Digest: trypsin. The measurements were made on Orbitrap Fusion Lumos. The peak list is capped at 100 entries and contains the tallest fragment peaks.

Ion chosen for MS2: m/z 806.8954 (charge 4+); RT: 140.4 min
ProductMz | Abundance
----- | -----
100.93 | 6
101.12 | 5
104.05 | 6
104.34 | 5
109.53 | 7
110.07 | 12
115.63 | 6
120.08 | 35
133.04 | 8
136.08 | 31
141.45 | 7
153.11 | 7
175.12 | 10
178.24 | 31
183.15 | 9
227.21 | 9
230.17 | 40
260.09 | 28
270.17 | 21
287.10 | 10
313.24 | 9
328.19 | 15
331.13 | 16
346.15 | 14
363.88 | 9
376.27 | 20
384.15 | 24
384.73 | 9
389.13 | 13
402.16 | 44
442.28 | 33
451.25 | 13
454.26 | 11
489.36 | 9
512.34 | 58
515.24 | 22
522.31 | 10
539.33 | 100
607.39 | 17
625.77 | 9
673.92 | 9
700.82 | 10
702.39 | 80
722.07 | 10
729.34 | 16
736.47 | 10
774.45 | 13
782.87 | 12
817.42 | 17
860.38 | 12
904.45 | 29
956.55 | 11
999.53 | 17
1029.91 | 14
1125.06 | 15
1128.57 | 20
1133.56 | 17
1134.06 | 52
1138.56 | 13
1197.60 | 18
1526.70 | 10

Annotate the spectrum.
175.12  y1
442.28  y4
539.33  y5
270.17  y5^2
702.39  y6
817.42  y7
904.45  y8
1138.56  y10
1526.70  y13
1133.56  y18^2
260.09  b3
331.13  b4
402.16  b5
515.24  b6
729.34  b8
860.38  b9
522.31  y5-NH3
1125.06  y18-NH3^2
384.15  b5-H2O
328.19  int IVD
346.15  int VDM
389.13  int PMC[Carbamidomethyl]
512.34  int PGK[TMT6plex]
104.05  imm. M
120.08  imm. F
133.04  imm. C(cam)
136.08  imm. Y
230.17  cleaved tag

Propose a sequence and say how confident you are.
- SGDAAIVDMVPGK[TMT6plex]PMC[Carbamidomethyl]VESFSDYPPLGR: confident

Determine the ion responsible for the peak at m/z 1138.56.
Identity of m/z 1138.56: y10 - the last 10 residues (SFSDYPPLGR), charge 1+.

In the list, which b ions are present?
b3, b4, b5, b6, b8 and b9.

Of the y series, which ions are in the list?
y1, y4, y5, y6, y7, y8, y10, y13 and y18.